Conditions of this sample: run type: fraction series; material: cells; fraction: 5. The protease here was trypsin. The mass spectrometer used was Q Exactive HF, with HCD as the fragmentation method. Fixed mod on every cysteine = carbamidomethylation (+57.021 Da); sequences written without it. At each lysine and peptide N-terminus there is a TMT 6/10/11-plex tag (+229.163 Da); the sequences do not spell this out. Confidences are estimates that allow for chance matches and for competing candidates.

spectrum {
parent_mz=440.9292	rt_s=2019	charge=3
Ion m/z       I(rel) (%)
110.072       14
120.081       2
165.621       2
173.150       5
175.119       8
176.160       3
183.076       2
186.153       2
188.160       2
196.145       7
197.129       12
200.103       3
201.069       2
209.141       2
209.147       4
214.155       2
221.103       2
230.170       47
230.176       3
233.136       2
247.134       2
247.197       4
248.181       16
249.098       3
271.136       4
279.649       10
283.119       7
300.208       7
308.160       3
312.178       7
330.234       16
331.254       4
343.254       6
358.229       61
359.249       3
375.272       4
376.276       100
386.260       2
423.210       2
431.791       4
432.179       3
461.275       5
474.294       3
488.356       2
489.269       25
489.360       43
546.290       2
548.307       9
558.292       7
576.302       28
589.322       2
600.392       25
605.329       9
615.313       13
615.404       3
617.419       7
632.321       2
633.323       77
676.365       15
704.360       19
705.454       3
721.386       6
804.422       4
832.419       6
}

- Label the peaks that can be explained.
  {"y1 +K": 376.276, "y2 +I": 489.360, "y3 +Q": 617.419, "b1 +Q": 358.229, "b2 +M": 489.269, "b3 +S": 576.302, "b4 +G": 633.323, "b5 +A": 704.360, "b6 +Q": 832.419, "y1-NH3": 359.249, "y3-NH3": 600.392, "b3-H2O": 558.292, "b4-H2O": 615.313, "a1": 330.234, "a2": 461.275, "a3": 548.307, "a4": 605.329, "a5": 676.365, "a6": 804.422, "AQ internal": 200.103, "intact tag": 230.170}

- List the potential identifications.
  QMSGAQIK (0.99)

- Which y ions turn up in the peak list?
  y1, y2 and y3.

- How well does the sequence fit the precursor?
  From the calculated m/z, 440.9285, an error of +1.6 ppm follows.

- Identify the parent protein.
  Poly(rC)-binding protein 1 (PCBP1, Q15365), residues 307 to 314; it is shared, with other genes numbering 2.